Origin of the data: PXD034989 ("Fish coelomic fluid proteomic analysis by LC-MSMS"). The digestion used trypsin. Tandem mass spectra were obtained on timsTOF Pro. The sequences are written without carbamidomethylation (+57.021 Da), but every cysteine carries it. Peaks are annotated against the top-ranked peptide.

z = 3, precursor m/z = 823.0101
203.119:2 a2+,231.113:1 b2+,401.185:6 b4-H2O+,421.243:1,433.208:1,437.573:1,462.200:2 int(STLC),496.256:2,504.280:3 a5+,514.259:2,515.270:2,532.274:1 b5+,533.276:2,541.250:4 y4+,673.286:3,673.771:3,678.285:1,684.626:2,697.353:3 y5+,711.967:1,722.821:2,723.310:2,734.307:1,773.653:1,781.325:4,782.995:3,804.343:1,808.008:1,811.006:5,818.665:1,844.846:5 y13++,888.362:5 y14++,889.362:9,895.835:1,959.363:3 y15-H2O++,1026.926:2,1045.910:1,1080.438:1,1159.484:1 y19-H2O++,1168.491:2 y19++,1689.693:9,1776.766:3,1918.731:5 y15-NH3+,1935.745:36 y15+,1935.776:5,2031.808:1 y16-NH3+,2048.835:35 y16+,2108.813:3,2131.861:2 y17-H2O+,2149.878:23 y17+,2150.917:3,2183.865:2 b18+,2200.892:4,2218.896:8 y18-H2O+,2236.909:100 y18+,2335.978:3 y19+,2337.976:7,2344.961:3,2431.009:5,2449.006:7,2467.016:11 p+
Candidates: {"MVSTLCSEDVCQCAERPCHK": "99%"}
Formula: C96H159N31O35S5; Monoisotopic mass: 2466.0218 Da; Error: -5.4 ppm; Matched intensity: 71%; Bond coverage: 10 of 19; Observed mass: 2466.008 Da